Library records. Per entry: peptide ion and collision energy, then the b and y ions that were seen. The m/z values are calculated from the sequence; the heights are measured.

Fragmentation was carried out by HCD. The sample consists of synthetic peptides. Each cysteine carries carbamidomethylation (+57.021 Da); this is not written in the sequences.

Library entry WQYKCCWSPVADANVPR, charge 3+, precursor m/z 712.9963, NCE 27
175.12 2 y1
272.17 17 y2
315.15 15 b2
371.24 3 y3
469.76 50 y9++
485.28 3 y4
513.27 8 y10++
556.32 20 y5
556.73 2 b7++
600.24 9 b8++
648.77 6 b9++
671.35 27 y6
742.38 63 y7
766.33 2 b5
830.39 5 y14++
841.45 19 y8
911.92 23 y15++
926.36 3 b6
938.51 100 y9
975.95 3 y16++
1025.54 18 y10
1112.44 6 b7
1199.48 14 b8

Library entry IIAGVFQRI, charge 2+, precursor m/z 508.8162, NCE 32
227.18 17 b2
298.21 2 b3
355.23 1 b4
416.26 2 y3
563.33 14 y4
662.40 4 y5
719.42 21 y6
790.46 100 y7
903.54 9 y8

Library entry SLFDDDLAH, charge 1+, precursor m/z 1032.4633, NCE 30
156.08 100 y1
201.12 22 b2
227.11 77 y2
340.20 24 y3
348.19 19 b3
455.22 19 y4
463.22 16 b4
570.25 20 y5
578.25 19 b5
685.28 10 y6
693.27 54 b6
806.36 15 b7
832.35 13 y7

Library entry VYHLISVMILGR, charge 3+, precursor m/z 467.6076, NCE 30
175.12 40 y1
229.66 2 y4++
232.14 31 y2
345.22 100 y3
400.20 34 b3
458.31 93 y4
513.28 29 b4
589.35 74 y5
626.37 23 b5
688.42 4 y6
713.40 25 b6
775.45 3 y7
812.47 11 b7
943.51 14 b8

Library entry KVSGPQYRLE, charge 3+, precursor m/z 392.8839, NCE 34
148.06 19 y1
228.17 6 b2
261.14 10 y2
315.20 4 b3
372.22 93 b4
403.21 6 y6++
417.25 25 y3
458.75 2 b8++
469.28 8 b5
580.31 100 y4
597.34 3 b6
708.37 18 y5

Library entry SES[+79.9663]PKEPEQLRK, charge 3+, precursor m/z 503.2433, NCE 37
147.11 7 y1
208.65 2 y3++
217.08 4 b2
272.68 6 y4++
303.21 14 y2
384.08 2 b3
385.73 52 y6++
450.25 4 y7++
514.30 11 y8++
544.36 92 y4
562.82 25 y9++
673.40 39 y5
738.27 2 b6
770.45 100 y6
899.49 30 y7
1027.59 7 y8

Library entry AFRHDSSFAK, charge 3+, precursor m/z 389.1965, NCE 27
147.11 75 y1
183.11 3 y3++
188.11 1 b3++
218.15 43 y2
219.11 9 b2
226.63 1 y4++
256.64 41 b4++
270.14 1 y5++
314.15 81 b5++
327.66 2 y6++
357.67 59 b6++
365.22 23 y3
375.21 22 b3
396.19 11 y7++
401.19 88 b7++
452.25 28 y4
474.24 55 y8++
474.72 64 b8++
510.24 23 b9++
512.27 27 b4
539.28 63 y5
547.77 100 y9++
627.30 16 b5
654.31 32 y6
714.33 7 b6
791.37 4 y7
801.36 53 b7
948.43 20 b8

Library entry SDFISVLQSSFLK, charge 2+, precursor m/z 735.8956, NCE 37
147.11 21 y1
203.07 56 b2
260.20 22 y2
350.13 88 b3
407.27 24 y3
463.22 7 b4
494.30 28 y4
550.25 4 b5
581.33 52 y5
649.32 1 b6
709.39 29 y6
822.47 62 y7
921.54 24 y8
1008.57 100 y9
1121.66 17 y10
1268.72 1 y11

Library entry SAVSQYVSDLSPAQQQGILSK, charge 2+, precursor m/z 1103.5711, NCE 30
147.11 7 y1
159.08 10 b2
234.14 17 y2
258.14 20 b3
345.18 10 b4
347.23 28 y3
460.31 2 y4
473.24 10 b5
517.33 24 y5
636.30 29 b6
645.39 19 y6
735.37 14 b7
773.45 14 y7
822.40 2 b8
901.51 12 y8
937.43 5 b9
972.55 5 y9
1050.51 4 b10
1069.60 100 y10
1137.54 2 b11
1156.63 57 y11
1269.72 20 y12
1384.74 13 y13
1471.78 39 y14
1570.84 13 y15
1733.91 3 y16